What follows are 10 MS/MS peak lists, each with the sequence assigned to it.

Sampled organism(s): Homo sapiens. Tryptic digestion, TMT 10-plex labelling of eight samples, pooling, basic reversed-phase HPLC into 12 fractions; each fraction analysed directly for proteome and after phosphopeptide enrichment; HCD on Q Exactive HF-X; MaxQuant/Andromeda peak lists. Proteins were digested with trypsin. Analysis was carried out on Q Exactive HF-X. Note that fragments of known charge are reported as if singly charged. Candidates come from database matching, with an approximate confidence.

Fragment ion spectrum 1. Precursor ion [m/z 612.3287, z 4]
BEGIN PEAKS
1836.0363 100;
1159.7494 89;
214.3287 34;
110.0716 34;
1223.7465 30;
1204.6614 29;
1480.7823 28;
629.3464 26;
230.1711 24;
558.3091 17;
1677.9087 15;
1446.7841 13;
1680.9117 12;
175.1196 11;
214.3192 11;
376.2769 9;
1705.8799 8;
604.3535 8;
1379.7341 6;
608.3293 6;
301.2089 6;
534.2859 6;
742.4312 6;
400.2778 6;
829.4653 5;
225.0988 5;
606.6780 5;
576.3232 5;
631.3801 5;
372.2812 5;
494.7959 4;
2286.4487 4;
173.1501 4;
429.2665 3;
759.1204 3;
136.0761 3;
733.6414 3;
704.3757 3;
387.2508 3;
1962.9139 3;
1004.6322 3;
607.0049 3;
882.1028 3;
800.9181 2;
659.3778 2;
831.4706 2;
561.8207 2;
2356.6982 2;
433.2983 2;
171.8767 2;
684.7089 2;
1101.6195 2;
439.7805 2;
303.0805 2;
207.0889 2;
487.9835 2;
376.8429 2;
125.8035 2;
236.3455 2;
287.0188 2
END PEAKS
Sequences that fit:
- (tmt)-AQEALSHTEQSK(tmt)SELSSR: secure, 99%
Mods: a TMT 6/10/11-plex tag on the N-terminus and a TMT 6/10/11-plex tag on K12; Protein's organism: Homo sapiens
What each peak is:
BEGIN PEAKS
1836.0363 100 "?";
1159.7494 89 "?";
214.3287 34 "?";
110.0716 34 "immonium H";
1223.7465 30 "?";
1204.6614 29 "?";
1480.7823 28 "y11";
629.3464 26 "b4";
230.1711 24 "tag ion";
558.3091 17 "b3";
1677.9087 15 "?";
1446.7841 13 "?";
1680.9117 12 "?";
175.1196 11 "y1";
214.3192 11 "?";
376.2769 9 "?";
1705.8799 8 "?";
604.3535 8 "?";
1379.7341 6 "y10";
608.3293 6 "?";
301.2089 6 "b1";
534.2859 6 "b8++";
742.4312 6 "b5";
400.2778 6 "?";
829.4653 5 "b6";
225.0988 5 "?";
606.6780 5 "?";
576.3232 5 "?";
631.3801 5 "?";
372.2812 5 "?";
494.7959 4 "?";
2286.4487 4 "?";
173.1501 4 "?";
429.2665 3 "b2";
759.1204 3 "?";
136.0761 3 "?";
733.6414 3 "?";
704.3757 3 "?";
387.2508 3 "?";
1962.9139 3 "?";
1004.6322 3 "?";
607.0049 3 "?";
882.1028 3 "?";
800.9181 2 "y12-NH3++";
659.3778 2 "?";
831.4706 2 "?";
561.8207 2 "y8++";
2356.6982 2 "?";
433.2983 2 "?";
171.8767 2 "?";
684.7089 2 "?";
1101.6195 2 "?";
439.7805 2 "?";
303.0805 2 "?";
207.0889 2 "?";
487.9835 2 "?";
376.8429 2 "?";
125.8035 2 "?";
236.3455 2 "?";
287.0188 2 "?"
END PEAKS

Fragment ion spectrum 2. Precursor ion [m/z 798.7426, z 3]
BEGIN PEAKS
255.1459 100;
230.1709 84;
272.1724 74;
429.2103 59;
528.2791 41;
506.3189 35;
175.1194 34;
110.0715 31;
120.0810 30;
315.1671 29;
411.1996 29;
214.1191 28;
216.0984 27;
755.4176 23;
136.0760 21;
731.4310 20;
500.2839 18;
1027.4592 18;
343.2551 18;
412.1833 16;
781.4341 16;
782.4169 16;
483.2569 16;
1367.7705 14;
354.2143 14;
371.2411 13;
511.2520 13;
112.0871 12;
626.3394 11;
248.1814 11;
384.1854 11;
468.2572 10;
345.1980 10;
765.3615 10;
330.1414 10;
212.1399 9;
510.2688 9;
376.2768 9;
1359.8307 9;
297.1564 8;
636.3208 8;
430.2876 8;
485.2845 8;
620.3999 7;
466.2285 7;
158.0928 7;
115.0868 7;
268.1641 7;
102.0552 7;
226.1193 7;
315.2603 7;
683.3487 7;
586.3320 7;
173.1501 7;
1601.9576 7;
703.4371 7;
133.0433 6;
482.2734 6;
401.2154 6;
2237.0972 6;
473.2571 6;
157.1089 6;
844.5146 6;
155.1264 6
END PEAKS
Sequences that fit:
- (tmt)-DAGYEFDIC(cam)FTSVQK(tmt)R: probable, 90%
Mods: a TMT 6/10/11-plex tag on the N-terminus, carbamidomethylation on C9 and a TMT 6/10/11-plex tag on K15; Protein's organism: Homo sapiens
What each peak is:
BEGIN PEAKS
255.1459 100 "?";
230.1709 84 "tag ion";
272.1724 74 "?";
429.2103 59 "?";
528.2791 41 "?";
506.3189 35 "?";
175.1194 34 "y1";
110.0715 31 "?";
120.0810 30 "immonium F";
315.1671 29 "?";
411.1996 29 "?";
214.1191 28 "?";
216.0984 27 "?";
755.4176 23 "?";
136.0760 21 "immonium Y";
731.4310 20 "?";
500.2839 18 "?";
1027.4592 18 "b7";
343.2551 18 "?";
412.1833 16 "?";
781.4341 16 "?";
782.4169 16 "?";
483.2569 16 "?";
1367.7705 14 "y9";
354.2143 14 "?";
371.2411 13 "?";
511.2520 13 "?";
112.0871 12 "immonium R-NH3";
626.3394 11 "?";
248.1814 11 "?";
384.1854 11 "?";
468.2572 10 "?";
345.1980 10 "b1";
765.3615 10 "b5";
330.1414 10 "?";
212.1399 9 "?";
510.2688 9 "?";
376.2768 9 "?";
1359.8307 9 "?";
297.1564 8 "?";
636.3208 8 "b4";
430.2876 8 "?";
485.2845 8 "?";
620.3999 7 "?";
466.2285 7 "?";
158.0928 7 "y1-NH3";
115.0868 7 "?";
268.1641 7 "?";
102.0552 7 "immonium E";
226.1193 7 "?";
315.2603 7 "?";
683.3487 7 "?";
586.3320 7 "?";
173.1501 7 "?";
1601.9576 7 "?";
703.4371 7 "?";
133.0433 6 "immonium C(cam)";
482.2734 6 "?";
401.2154 6 "?";
2237.0972 6 "?";
473.2571 6 "b3";
157.1089 6 "y1-H2O";
844.5146 6 "?";
155.1264 6 "?"
END PEAKS

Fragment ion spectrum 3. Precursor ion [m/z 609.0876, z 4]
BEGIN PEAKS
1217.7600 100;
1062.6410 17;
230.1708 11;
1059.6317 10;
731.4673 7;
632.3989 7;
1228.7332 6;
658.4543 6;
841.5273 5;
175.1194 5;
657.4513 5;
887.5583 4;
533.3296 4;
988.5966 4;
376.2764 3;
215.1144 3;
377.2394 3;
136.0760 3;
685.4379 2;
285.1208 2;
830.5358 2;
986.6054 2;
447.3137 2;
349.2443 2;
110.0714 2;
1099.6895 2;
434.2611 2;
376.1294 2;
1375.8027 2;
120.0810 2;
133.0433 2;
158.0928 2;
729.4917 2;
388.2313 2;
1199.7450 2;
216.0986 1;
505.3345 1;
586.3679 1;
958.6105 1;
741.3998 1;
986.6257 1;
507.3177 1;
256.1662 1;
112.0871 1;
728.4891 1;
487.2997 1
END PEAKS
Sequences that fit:
- (tmt)-K(tmt)NEGVIEFVSYSDMK(tmt): probable, 90%
Mods: a TMT 6/10/11-plex tag on the N-terminus, a TMT 6/10/11-plex tag on K1 and a TMT 6/10/11-plex tag on K15; Protein's organism: Homo sapiens
What each peak is:
BEGIN PEAKS
1217.7600 100 "?";
1062.6410 17 "?";
230.1708 11 "tag ion";
1059.6317 10 "?";
731.4673 7 "?";
632.3989 7 "?";
1228.7332 6 "b7";
658.4543 6 "?";
841.5273 5 "?";
175.1194 5 "?";
657.4513 5 "?";
887.5583 4 "?";
533.3296 4 "?";
988.5966 4 "?";
376.2764 3 "y1";
215.1144 3 "?";
377.2394 3 "?";
136.0760 3 "immonium Y";
685.4379 2 "?";
285.1208 2 "?";
830.5358 2 "?";
986.6054 2 "b5";
447.3137 2 "?";
349.2443 2 "?";
110.0714 2 "?";
1099.6895 2 "b6";
434.2611 2 "?";
376.1294 2 "?";
1375.8027 2 "b8";
120.0810 2 "immonium F";
133.0433 2 "?";
158.0928 2 "?";
729.4917 2 "?";
388.2313 2 "?";
1199.7450 2 "?";
216.0986 1 "?";
505.3345 1 "?";
586.3679 1 "?";
958.6105 1 "a5";
741.3998 1 "?";
986.6257 1 "?";
507.3177 1 "y2";
256.1662 1 "?";
112.0871 1 "?";
728.4891 1 "?";
487.2997 1 "?"
END PEAKS

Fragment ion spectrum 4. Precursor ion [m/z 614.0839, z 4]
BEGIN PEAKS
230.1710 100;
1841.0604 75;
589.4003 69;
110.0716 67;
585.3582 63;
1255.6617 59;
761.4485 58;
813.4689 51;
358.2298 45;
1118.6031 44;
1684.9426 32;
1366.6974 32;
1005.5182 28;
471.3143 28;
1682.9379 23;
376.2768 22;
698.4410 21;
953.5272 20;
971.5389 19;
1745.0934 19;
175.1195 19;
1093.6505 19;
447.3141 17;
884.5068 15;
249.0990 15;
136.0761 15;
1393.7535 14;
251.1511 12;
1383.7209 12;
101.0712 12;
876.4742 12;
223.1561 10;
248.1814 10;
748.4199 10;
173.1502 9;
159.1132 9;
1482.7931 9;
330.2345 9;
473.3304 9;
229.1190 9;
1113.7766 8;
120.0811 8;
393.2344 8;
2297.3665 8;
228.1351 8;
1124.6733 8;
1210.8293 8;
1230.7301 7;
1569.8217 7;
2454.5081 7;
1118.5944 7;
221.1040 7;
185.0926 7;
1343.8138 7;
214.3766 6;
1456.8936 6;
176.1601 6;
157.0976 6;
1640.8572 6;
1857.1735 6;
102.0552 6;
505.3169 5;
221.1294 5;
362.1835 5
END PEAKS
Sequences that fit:
- (tmt)-QLNLDASVQHLEDGDGK(tmt)R: secure, 99%
Mods: a TMT 6/10/11-plex tag on the N-terminus and a TMT 6/10/11-plex tag on K17; Protein's organism: Homo sapiens
What each peak is:
BEGIN PEAKS
230.1710 100 "tag ion";
1841.0604 75 "?";
589.4003 69 "y3";
110.0716 67 "immonium H";
585.3582 63 "b3";
1255.6617 59 "y9";
761.4485 58 "y5";
813.4689 51 "b5";
358.2298 45 "b1";
1118.6031 44 "y8";
1684.9426 32 "?";
1366.6974 32 "y10-NH3";
1005.5182 28 "y7";
471.3143 28 "b2";
1682.9379 23 "?";
376.2768 22 "?";
698.4410 21 "b4";
953.5272 20 "b7-H2O";
971.5389 19 "b7";
1745.0934 19 "?";
175.1195 19 "y1";
1093.6505 19 "?";
447.3141 17 "?";
884.5068 15 "b6";
249.0990 15 "?";
136.0761 15 "?";
1393.7535 14 "?";
251.1511 12 "int. HL";
1383.7209 12 "y10";
101.0712 12 "immonium Q";
876.4742 12 "y6";
223.1561 10 "int. HL-CO";
248.1814 10 "?";
748.4199 10 "?";
173.1502 9 "?";
159.1132 9 "?";
1482.7931 9 "y11";
330.2345 9 "a1";
473.3304 9 "?";
229.1190 9 "int. LD";
1113.7766 8 "?";
120.0811 8 "?";
393.2344 8 "?";
2297.3665 8 "?";
228.1351 8 "int. LN";
1124.6733 8 "?";
1210.8293 8 "?";
1230.7301 7 "?";
1569.8217 7 "y12";
2454.5081 7 "?";
1118.5944 7 "?";
221.1040 7 "?";
185.0926 7 "?";
1343.8138 7 "?";
214.3766 6 "?";
1456.8936 6 "?";
176.1601 6 "?";
157.0976 6 "?";
1640.8572 6 "y13";
1857.1735 6 "?";
102.0552 6 "immonium E";
505.3169 5 "?";
221.1294 5 "?";
362.1835 5 "?"
END PEAKS

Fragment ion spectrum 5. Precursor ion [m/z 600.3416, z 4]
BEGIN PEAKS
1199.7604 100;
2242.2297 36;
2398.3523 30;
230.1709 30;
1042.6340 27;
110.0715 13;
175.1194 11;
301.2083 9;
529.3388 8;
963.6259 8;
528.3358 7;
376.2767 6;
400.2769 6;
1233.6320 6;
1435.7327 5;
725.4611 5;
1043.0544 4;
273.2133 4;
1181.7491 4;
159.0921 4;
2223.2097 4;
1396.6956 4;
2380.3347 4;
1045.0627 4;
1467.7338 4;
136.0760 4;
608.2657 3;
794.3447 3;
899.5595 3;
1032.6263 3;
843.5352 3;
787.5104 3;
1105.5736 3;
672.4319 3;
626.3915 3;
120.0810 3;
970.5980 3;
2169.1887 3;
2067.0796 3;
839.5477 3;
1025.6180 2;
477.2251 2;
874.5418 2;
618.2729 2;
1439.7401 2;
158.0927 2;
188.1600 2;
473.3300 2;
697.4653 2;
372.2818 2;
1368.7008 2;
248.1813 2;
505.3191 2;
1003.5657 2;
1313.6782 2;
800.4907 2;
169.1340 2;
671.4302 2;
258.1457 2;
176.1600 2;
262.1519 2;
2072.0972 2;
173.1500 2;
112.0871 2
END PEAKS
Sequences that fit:
- (tmt)-AK(tmt)ESWEMDTK(tmt)EK(tmt): probable, 90%
Mods: a TMT 6/10/11-plex tag on the N-terminus, a TMT 6/10/11-plex tag on K2, a TMT 6/10/11-plex tag on K10 and a TMT 6/10/11-plex tag on K12; Protein's organism: Homo sapiens
What each peak is:
BEGIN PEAKS
1199.7604 100 "?";
2242.2297 36 "?";
2398.3523 30 "p";
230.1709 30 "tag ion";
1042.6340 27 "?";
110.0715 13 "?";
175.1194 11 "?";
301.2083 9 "b1";
529.3388 8 "?";
963.6259 8 "y4";
528.3358 7 "?";
376.2767 6 "y1";
400.2769 6 "?";
1233.6320 6 "?";
1435.7327 5 "b8";
725.4611 5 "?";
1043.0544 4 "?";
273.2133 4 "a1";
1181.7491 4 "?";
159.0921 4 "immonium W";
2223.2097 4 "?";
1396.6956 4 "?";
2380.3347 4 "?";
1045.0627 4 "?";
1467.7338 4 "?";
136.0760 4 "?";
608.2657 3 "?";
794.3447 3 "?";
899.5595 3 "?";
1032.6263 3 "?";
843.5352 3 "?";
787.5104 3 "b3";
1105.5736 3 "?";
672.4319 3 "?";
626.3915 3 "?";
120.0810 3 "?";
970.5980 3 "?";
2169.1887 3 "?";
2067.0796 3 "?";
839.5477 3 "?";
1025.6180 2 "?";
477.2251 2 "?";
874.5418 2 "b4";
618.2729 2 "?";
1439.7401 2 "?";
158.0927 2 "?";
188.1600 2 "?";
473.3300 2 "?";
697.4653 2 "?";
372.2818 2 "?";
1368.7008 2 "?";
248.1813 2 "?";
505.3191 2 "y2";
1003.5657 2 "?";
1313.6782 2 "?";
800.4907 2 "?";
169.1340 2 "?";
671.4302 2 "?";
258.1457 2 "?";
176.1600 2 "?";
262.1519 2 "?";
2072.0972 2 "?";
173.1500 2 "?";
112.0871 2 "?"
END PEAKS

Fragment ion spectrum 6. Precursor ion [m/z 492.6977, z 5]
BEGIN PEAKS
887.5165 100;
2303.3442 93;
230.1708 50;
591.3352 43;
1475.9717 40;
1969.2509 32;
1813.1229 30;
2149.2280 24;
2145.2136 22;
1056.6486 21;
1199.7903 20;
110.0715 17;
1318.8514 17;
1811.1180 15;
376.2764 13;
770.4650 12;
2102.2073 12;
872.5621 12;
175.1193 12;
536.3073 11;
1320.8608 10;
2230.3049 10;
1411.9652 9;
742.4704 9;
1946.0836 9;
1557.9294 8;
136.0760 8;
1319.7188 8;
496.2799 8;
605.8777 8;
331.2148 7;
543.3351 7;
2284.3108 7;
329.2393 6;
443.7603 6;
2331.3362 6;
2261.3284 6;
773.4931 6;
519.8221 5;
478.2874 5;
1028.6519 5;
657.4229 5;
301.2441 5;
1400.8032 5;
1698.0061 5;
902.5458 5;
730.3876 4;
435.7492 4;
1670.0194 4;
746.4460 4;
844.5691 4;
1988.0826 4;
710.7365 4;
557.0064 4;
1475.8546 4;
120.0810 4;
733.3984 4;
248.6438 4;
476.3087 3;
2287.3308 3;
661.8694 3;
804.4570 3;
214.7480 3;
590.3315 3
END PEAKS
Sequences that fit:
- (tmt)-TFYSK(tmt)K(tmt)DRPLC(cam)K(tmt): probable, 90%
Mods: a TMT 6/10/11-plex tag on the N-terminus, a TMT 6/10/11-plex tag on K5, a TMT 6/10/11-plex tag on K6, carbamidomethylation on C11 and a TMT 6/10/11-plex tag on K12; Protein's organism: Homo sapiens
What each peak is:
BEGIN PEAKS
887.5165 100 "?";
2303.3442 93 "?";
230.1708 50 "tag ion";
591.3352 43 "?";
1475.9717 40 "?";
1969.2509 32 "?";
1813.1229 30 "?";
2149.2280 24 "?";
2145.2136 22 "?";
1056.6486 21 "?";
1199.7903 20 "?";
110.0715 17 "?";
1318.8514 17 "?";
1811.1180 15 "?";
376.2764 13 "y1";
770.4650 12 "b7-H2O++";
2102.2073 12 "?";
872.5621 12 "?";
175.1193 12 "?";
536.3073 11 "y2";
1320.8608 10 "?";
2230.3049 10 "?";
1411.9652 9 "?";
742.4704 9 "?";
1946.0836 9 "?";
1557.9294 8 "b7";
136.0760 8 "immonium Y";
1319.7188 8 "?";
496.2799 8 "?";
605.8777 8 "?";
331.2148 7 "b1";
543.3351 7 "?";
2284.3108 7 "?";
329.2393 6 "?";
443.7603 6 "?";
2331.3362 6 "?";
2261.3284 6 "?";
773.4931 6 "?";
519.8221 5 "?";
478.2874 5 "b2";
1028.6519 5 "?";
657.4229 5 "?";
301.2441 5 "?";
1400.8032 5 "?";
1698.0061 5 "?";
902.5458 5 "y5";
730.3876 4 "?";
435.7492 4 "?";
1670.0194 4 "?";
746.4460 4 "y4";
844.5691 4 "?";
1988.0826 4 "?";
710.7365 4 "?";
557.0064 4 "?";
1475.8546 4 "?";
120.0810 4 "immonium F";
733.3984 4 "?";
248.6438 4 "?";
476.3087 3 "?";
2287.3308 3 "?";
661.8694 3 "?";
804.4570 3 "?";
214.7480 3 "?";
590.3315 3 "?"
END PEAKS

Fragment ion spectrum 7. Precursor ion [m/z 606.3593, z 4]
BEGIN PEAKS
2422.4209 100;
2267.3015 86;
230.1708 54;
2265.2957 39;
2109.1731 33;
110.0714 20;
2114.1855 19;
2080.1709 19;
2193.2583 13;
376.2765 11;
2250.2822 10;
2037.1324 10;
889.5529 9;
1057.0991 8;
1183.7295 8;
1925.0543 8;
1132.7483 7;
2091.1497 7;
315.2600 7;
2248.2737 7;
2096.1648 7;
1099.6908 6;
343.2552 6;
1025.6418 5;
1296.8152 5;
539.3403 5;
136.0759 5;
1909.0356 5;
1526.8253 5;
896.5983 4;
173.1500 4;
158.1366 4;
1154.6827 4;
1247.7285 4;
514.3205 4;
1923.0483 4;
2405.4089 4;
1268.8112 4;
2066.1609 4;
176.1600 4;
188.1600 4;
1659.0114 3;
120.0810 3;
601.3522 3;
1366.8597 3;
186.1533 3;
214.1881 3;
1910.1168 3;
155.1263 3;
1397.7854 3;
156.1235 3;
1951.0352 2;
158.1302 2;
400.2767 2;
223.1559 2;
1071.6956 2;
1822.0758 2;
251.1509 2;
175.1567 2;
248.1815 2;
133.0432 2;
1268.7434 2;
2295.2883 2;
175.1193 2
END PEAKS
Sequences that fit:
- (tmt)-IGNSYFK(tmt)EEK(tmt)YK(tmt): probable, 90%
Mods: a TMT 6/10/11-plex tag on the N-terminus, a TMT 6/10/11-plex tag on K7, a TMT 6/10/11-plex tag on K10 and a TMT 6/10/11-plex tag on K12; Protein's organism: Homo sapiens
What each peak is:
BEGIN PEAKS
2422.4209 100 "p";
2267.3015 86 "?";
230.1708 54 "tag ion";
2265.2957 39 "?";
2109.1731 33 "?";
110.0714 20 "?";
2114.1855 19 "?";
2080.1709 19 "y11";
2193.2583 13 "?";
376.2765 11 "y1";
2250.2822 10 "?";
2037.1324 10 "?";
889.5529 9 "?";
1057.0991 8 "?";
1183.7295 8 "?";
1925.0543 8 "?";
1132.7483 7 "?";
2091.1497 7 "?";
315.2600 7 "a1";
2248.2737 7 "?";
2096.1648 7 "?";
1099.6908 6 "?";
343.2552 6 "b1";
1025.6418 5 "y4";
1296.8152 5 "?";
539.3403 5 "y2";
136.0759 5 "immonium Y";
1909.0356 5 "?";
1526.8253 5 "b9";
896.5983 4 "y3";
173.1500 4 "?";
158.1366 4 "?";
1154.6827 4 "y5";
1247.7285 4 "?";
514.3205 4 "b3";
1923.0483 4 "?";
2405.4089 4 "?";
1268.8112 4 "?";
2066.1609 4 "?";
176.1600 4 "?";
188.1600 4 "?";
1659.0114 3 "y7";
120.0810 3 "immonium F";
601.3522 3 "b4";
1366.8597 3 "?";
186.1533 3 "?";
214.1881 3 "?";
1910.1168 3 "?";
155.1263 3 "?";
1397.7854 3 "b8";
156.1235 3 "?";
1951.0352 2 "?";
158.1302 2 "?";
400.2767 2 "b2";
223.1559 2 "?";
1071.6956 2 "?";
1822.0758 2 "y8";
251.1509 2 "?";
175.1567 2 "?";
248.1815 2 "?";
133.0432 2 "?";
1268.7434 2 "b7";
2295.2883 2 "?";
175.1193 2 "?"
END PEAKS

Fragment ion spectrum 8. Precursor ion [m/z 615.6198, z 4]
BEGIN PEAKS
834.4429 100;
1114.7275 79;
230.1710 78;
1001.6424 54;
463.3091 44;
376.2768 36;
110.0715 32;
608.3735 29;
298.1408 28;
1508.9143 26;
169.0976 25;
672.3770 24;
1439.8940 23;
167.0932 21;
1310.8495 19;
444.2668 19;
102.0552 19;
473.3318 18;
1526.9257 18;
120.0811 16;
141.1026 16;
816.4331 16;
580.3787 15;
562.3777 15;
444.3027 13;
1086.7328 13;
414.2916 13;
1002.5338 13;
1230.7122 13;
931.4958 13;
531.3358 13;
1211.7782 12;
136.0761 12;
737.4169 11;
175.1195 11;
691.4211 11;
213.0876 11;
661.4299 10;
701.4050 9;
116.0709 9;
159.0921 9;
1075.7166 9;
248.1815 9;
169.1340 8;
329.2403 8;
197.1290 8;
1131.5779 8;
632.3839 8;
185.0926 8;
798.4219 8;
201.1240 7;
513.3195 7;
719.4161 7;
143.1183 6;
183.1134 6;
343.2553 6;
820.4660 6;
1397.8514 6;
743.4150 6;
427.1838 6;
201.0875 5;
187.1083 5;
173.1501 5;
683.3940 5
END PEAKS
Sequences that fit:
- (tmt)-VVSK(tmt)EIPVESIEEVSK(tmt): secure, 99%
Mods: a TMT 6/10/11-plex tag on the N-terminus, a TMT 6/10/11-plex tag on K4 and a TMT 6/10/11-plex tag on K16; Protein's organism: Homo sapiens
What each peak is:
BEGIN PEAKS
834.4429 100 "?";
1114.7275 79 "b6";
230.1710 78 "tag ion";
1001.6424 54 "b5";
463.3091 44 "y2";
376.2768 36 "y1";
110.0715 32 "?";
608.3735 29 "?";
298.1408 28 "?";
1508.9143 26 "b10-H2O";
169.0976 25 "?";
672.3770 24 "?";
1439.8940 23 "b9";
167.0932 21 "?";
1310.8495 19 "b8";
444.2668 19 "?";
102.0552 19 "immonium E";
473.3318 18 "?";
1526.9257 18 "b10";
120.0811 16 "?";
141.1026 16 "?";
816.4331 16 "?";
580.3787 15 "?";
562.3777 15 "y3";
444.3027 13 "?";
1086.7328 13 "a6";
414.2916 13 "?";
1002.5338 13 "?";
1230.7122 13 "?";
931.4958 13 "?";
531.3358 13 "?";
1211.7782 12 "b7";
136.0761 12 "?";
737.4169 11 "?";
175.1195 11 "?";
691.4211 11 "y4";
213.0876 11 "?";
661.4299 10 "?";
701.4050 9 "?";
116.0709 9 "?";
159.0921 9 "?";
1075.7166 9 "?";
248.1815 9 "?";
169.1340 8 "?";
329.2403 8 "b1";
197.1290 8 "?";
1131.5779 8 "?";
632.3839 8 "?";
185.0926 8 "?";
798.4219 8 "?";
201.1240 7 "?";
513.3195 7 "?";
719.4161 7 "?";
143.1183 6 "?";
183.1134 6 "?";
343.2553 6 "?";
820.4660 6 "y5";
1397.8514 6 "?";
743.4150 6 "?";
427.1838 6 "?";
201.0875 5 "?";
187.1083 5 "?";
173.1501 5 "?";
683.3940 5 "?"
END PEAKS

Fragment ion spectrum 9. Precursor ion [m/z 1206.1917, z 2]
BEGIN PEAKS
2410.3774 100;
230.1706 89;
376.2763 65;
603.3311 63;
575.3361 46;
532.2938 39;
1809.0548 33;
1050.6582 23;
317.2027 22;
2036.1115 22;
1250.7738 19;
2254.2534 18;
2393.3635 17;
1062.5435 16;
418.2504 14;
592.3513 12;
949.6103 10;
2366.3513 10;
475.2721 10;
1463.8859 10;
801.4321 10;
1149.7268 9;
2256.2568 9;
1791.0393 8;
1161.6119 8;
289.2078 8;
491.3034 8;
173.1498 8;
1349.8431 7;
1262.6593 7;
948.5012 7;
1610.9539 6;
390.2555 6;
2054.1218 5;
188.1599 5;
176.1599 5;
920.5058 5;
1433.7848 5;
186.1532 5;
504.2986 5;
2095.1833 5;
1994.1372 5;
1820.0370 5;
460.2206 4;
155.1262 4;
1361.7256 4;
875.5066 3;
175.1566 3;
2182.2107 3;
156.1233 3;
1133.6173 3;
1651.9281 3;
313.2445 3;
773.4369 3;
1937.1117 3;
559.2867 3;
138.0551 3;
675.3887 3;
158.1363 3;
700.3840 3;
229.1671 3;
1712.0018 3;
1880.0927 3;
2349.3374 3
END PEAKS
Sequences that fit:
- (tmt)-STGGAPTFNVTVTK(tmt)TDK(tmt): secure, 99%
Mods: a TMT 6/10/11-plex tag on the N-terminus, a TMT 6/10/11-plex tag on K14 and a TMT 6/10/11-plex tag on K17; Protein's organism: Homo sapiens
What each peak is:
BEGIN PEAKS
2410.3774 100 "?";
230.1706 89 "tag ion";
376.2763 65 "y1";
603.3311 63 "b5";
575.3361 46 "a5";
532.2938 39 "b4";
1809.0548 33 "y12";
1050.6582 23 "y5";
317.2027 22 "b1";
2036.1115 22 "b16";
1250.7738 19 "y7";
2254.2534 18 "?";
2393.3635 17 "?";
1062.5435 16 "b9";
418.2504 14 "b2";
592.3513 12 "y3";
949.6103 10 "y4";
2366.3513 10 "?";
475.2721 10 "b3";
1463.8859 10 "y9";
801.4321 10 "b7";
1149.7268 9 "y6";
2256.2568 9 "?";
1791.0393 8 "y12-H2O";
1161.6119 8 "b10";
289.2078 8 "a1";
491.3034 8 "y2";
173.1498 8 "?";
1349.8431 7 "y8";
1262.6593 7 "b11";
948.5012 7 "b8";
1610.9539 6 "y10";
390.2555 6 "a2";
2054.1218 5 "?";
188.1599 5 "?";
176.1599 5 "?";
920.5058 5 "a8";
1433.7848 5 "?";
186.1532 5 "?";
504.2986 5 "a4";
2095.1833 5 "y16";
1994.1372 5 "y15";
1820.0370 5 "b14";
460.2206 4 "int. PTFN";
155.1262 4 "?";
1361.7256 4 "b12";
875.5066 3 "?";
175.1566 3 "?";
2182.2107 3 "?";
156.1233 3 "?";
1133.6173 3 "a10";
1651.9281 3 "?";
313.2445 3 "?";
773.4369 3 "a7";
1937.1117 3 "y14";
559.2867 3 "int. PTFNV";
138.0551 3 "?";
675.3887 3 "int. TK(tmt)TD";
158.1363 3 "?";
700.3840 3 "b6";
229.1671 3 "?";
1712.0018 3 "y11";
1880.0927 3 "y13";
2349.3374 3 "?"
END PEAKS

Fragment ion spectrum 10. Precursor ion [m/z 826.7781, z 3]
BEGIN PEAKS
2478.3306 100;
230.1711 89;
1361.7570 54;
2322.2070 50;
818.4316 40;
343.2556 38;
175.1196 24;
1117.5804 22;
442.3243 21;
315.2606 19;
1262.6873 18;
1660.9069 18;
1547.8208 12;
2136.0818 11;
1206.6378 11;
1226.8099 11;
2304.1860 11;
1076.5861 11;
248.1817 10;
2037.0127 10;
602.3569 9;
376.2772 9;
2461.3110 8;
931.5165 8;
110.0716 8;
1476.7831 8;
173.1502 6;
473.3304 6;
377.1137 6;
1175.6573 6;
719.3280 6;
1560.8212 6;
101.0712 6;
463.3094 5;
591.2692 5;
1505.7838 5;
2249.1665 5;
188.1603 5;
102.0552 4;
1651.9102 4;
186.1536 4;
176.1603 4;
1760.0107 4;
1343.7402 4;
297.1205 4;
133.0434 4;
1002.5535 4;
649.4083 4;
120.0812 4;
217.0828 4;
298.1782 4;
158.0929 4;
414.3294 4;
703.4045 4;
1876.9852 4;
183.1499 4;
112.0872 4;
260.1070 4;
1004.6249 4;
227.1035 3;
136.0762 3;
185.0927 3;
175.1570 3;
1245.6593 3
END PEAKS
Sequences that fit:
- (tmt)-LVC(cam)TDIADVSVK(tmt)QC(cam)QQR: secure, 99%
Mods: a TMT 6/10/11-plex tag on the N-terminus, carbamidomethylation on C3, a TMT 6/10/11-plex tag on K12 and carbamidomethylation on C14; Protein's organism: Homo sapiens
What each peak is:
BEGIN PEAKS
2478.3306 100 "p";
230.1711 89 "tag ion";
1361.7570 54 "y9";
2322.2070 50 "?";
818.4316 40 "b5";
343.2556 38 "b1";
175.1196 24 "y1";
1117.5804 22 "b8";
442.3243 21 "b2";
315.2606 19 "a1";
1262.6873 18 "y8";
1660.9069 18 "y12";
1547.8208 12 "y11";
2136.0818 11 "y16";
1206.6378 11 "?";
1226.8099 11 "?";
2304.1860 11 "?";
1076.5861 11 "y6";
248.1817 10 "?";
2037.0127 10 "y15";
602.3569 9 "b3";
376.2772 9 "?";
2461.3110 8 "?";
931.5165 8 "b6";
110.0716 8 "?";
1476.7831 8 "y10";
173.1502 6 "?";
473.3304 6 "?";
377.1137 6 "int. C(cam)TD";
1175.6573 6 "y7";
719.3280 6 "y5";
1560.8212 6 "?";
101.0712 6 "immonium Q";
463.3094 5 "?";
591.2692 5 "y4";
1505.7838 5 "?";
2249.1665 5 "?";
188.1603 5 "?";
102.0552 4 "?";
1651.9102 4 "?";
186.1536 4 "?";
176.1603 4 "?";
1760.0107 4 "b12";
1343.7402 4 "y9-H2O";
297.1205 4 "?";
133.0434 4 "immonium C(cam)";
1002.5535 4 "b7";
649.4083 4 "?";
120.0812 4 "?";
217.0828 4 "int. TD";
298.1782 4 "?";
158.0929 4 "y1-NH3";
414.3294 4 "a2";
703.4045 4 "b4";
1876.9852 4 "y14";
183.1499 4 "?";
112.0872 4 "immonium R-NH3";
260.1070 4 "int. VC(cam)";
1004.6249 4 "?";
227.1035 3 "?";
136.0762 3 "?";
185.0927 3 "?";
175.1570 3 "?";
1245.6593 3 "y8-NH3"
END PEAKS